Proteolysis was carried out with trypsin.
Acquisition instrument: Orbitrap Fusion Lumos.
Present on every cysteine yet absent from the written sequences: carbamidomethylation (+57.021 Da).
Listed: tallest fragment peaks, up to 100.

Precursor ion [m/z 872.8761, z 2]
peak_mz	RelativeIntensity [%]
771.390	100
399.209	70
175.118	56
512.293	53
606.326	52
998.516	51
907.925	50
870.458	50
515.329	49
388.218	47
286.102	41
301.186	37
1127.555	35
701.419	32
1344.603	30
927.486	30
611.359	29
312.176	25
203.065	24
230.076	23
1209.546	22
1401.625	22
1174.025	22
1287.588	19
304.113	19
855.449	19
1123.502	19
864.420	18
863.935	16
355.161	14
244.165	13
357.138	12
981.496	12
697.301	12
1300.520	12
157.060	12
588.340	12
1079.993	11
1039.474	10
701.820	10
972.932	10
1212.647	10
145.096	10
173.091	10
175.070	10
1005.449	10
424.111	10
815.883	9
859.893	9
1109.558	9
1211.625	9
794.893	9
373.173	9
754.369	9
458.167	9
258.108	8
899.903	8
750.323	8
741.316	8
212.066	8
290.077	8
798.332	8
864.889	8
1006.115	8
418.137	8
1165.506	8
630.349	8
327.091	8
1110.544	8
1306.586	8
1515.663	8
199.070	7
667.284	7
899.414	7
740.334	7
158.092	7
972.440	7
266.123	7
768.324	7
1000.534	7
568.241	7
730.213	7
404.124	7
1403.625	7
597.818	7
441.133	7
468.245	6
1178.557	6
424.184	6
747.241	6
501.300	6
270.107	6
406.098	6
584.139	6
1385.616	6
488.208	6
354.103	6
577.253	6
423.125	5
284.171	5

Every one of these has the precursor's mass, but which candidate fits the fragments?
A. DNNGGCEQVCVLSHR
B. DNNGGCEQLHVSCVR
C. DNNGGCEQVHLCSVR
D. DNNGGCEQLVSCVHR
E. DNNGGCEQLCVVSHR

It's A: DNNGGCEQVCVLSHR.

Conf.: confident
Assignments: 158.092 [y1-NH3]; 175.118 [y1]; 212.066 [b2-H2O]; 230.076 [b2]; 258.108 [EQ internal]; 290.077 [CE internal]; 312.176 [y2]; 327.091 [b3-NH3]; 399.209 [y3]; 404.124 [GGCE internal]; 418.137 [CEQ internal]; 441.133 [b5-NH3]; 458.167 [b5]; 512.293 [y4]; 611.359 [y5]; 730.213 [b7-NH3]; 747.241 [b7]; 754.369 [y6-NH3]; 771.390 [y6]; 870.458 [y7]; 981.496 [y8-NH3]; 998.516 [y8]; 1109.558 [y9-H2O]; 1110.544 [y9-NH3]; 1127.555 [y9]; 1287.588 [y10]; 1344.603 [y11]; 1401.625 [y12]; 1515.663 [y13]